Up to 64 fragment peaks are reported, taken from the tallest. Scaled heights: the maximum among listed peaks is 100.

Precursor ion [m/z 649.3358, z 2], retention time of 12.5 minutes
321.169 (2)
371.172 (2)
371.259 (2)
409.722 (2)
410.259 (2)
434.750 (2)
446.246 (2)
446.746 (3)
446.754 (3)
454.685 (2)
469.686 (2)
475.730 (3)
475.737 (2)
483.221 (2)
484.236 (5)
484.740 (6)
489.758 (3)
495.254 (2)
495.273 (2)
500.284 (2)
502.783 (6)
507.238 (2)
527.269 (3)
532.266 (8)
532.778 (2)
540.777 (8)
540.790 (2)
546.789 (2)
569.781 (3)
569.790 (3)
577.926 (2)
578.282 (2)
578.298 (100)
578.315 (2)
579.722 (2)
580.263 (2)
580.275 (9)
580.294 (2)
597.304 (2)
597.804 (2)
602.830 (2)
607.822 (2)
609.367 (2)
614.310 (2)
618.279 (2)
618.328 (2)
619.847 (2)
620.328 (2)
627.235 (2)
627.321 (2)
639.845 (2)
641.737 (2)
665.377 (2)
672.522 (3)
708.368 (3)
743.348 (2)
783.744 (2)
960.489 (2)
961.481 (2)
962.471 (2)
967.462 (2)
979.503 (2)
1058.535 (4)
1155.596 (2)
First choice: AAPPQEQKQMLG
Reliability: strong, 90%
Modifications: none
Elemental formula: C55H92N16O18S
Protein match: Polyadenylate-binding protein (Pabpc4, Q6PHQ9)
Ion assignments:
y10^2: 578.298
int. PPQEQ: 580.275
y9: 1058.535
b9^2: 489.758
int. PPQEQK: 708.368
y10-NH3^2: 569.781
int. PQEQ: 483.221
y8: 961.481
y10: 1155.596
b9-H2O: 960.489

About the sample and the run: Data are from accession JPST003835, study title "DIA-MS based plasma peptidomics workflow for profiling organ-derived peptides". Sample from Mus musculus. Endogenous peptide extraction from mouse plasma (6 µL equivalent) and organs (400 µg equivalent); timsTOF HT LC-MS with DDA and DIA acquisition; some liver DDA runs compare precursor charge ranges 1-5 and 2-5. Measurement was carried out with no protease digestion. Acquired on timsTOF HT.